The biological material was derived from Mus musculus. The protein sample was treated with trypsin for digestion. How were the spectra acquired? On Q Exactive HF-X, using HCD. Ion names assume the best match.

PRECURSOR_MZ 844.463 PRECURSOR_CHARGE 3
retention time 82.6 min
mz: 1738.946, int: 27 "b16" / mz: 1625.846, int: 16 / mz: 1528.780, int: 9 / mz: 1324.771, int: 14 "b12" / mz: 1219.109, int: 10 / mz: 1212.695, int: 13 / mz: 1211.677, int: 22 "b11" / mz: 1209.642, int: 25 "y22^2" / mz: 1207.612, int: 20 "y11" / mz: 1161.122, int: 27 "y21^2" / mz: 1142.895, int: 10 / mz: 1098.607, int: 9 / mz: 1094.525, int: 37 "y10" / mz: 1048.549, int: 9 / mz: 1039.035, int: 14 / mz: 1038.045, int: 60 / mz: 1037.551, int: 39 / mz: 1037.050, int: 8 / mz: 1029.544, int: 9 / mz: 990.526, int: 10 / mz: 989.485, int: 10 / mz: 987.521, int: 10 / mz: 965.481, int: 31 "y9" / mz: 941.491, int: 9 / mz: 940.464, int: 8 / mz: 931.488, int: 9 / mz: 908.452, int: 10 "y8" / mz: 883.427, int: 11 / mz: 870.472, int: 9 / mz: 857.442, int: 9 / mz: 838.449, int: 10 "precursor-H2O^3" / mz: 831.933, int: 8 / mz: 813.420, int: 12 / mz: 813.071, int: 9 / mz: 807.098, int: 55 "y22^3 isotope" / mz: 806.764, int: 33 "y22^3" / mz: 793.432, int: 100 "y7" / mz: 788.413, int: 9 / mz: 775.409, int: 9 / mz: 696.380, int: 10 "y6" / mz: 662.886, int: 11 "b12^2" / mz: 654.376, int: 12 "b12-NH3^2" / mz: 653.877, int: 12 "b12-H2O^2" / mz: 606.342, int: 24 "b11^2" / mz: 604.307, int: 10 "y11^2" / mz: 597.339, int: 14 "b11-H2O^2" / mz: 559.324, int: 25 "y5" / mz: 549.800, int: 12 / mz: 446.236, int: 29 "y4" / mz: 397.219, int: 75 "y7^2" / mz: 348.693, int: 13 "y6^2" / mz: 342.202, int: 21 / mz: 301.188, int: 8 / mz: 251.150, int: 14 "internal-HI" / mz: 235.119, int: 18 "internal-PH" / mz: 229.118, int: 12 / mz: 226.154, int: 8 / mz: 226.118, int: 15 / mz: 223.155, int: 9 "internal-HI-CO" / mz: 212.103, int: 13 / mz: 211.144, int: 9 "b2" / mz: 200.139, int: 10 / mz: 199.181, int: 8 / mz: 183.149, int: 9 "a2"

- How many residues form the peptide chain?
  Length: 23 residues.

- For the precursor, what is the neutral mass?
  2530.367 Da, where the mass equals 3 times (m/z − 1.00728).

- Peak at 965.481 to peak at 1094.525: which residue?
  The observed gap, 129.044, agrees with the residue mass of glutamate (E), 129.043.

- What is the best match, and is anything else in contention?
  IPSAELRPLFSILEGDPHISSPR (99%)